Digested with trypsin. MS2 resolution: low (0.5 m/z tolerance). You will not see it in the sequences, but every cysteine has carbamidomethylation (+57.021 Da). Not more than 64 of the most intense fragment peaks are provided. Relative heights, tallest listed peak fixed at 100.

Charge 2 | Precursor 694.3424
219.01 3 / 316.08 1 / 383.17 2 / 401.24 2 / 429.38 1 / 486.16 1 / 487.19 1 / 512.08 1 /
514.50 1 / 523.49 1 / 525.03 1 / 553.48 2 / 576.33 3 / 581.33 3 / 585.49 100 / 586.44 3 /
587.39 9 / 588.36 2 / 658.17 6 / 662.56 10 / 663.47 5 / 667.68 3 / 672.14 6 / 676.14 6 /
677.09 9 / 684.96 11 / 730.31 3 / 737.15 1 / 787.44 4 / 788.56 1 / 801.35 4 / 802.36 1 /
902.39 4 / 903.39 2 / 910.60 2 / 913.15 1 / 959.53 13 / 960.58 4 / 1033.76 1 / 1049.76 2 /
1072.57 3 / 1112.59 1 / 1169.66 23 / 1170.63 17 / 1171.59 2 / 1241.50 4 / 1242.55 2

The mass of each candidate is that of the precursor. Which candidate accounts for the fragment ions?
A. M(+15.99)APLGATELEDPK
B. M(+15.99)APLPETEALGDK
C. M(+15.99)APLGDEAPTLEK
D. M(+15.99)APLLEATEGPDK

It's C: M(+15.99)APLGDEAPTLEK.

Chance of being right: 99%
Fragment ions:
219.01 → b2
576.33 → y11-H2O 2+
585.49 → y11 2+
587.39 → y5
588.36 → y5 M+1
730.31 → b7
787.44 → y7
788.56 → y7 M+1
801.35 → b8
802.36 → b8 M+1
902.39 → y8
903.39 → y8 M+1
959.53 → y9
960.58 → y9 M+1
1072.57 → y10
1169.66 → y11
1170.63 → y11 M+1
1241.50 → b12
1242.55 → b12 M+1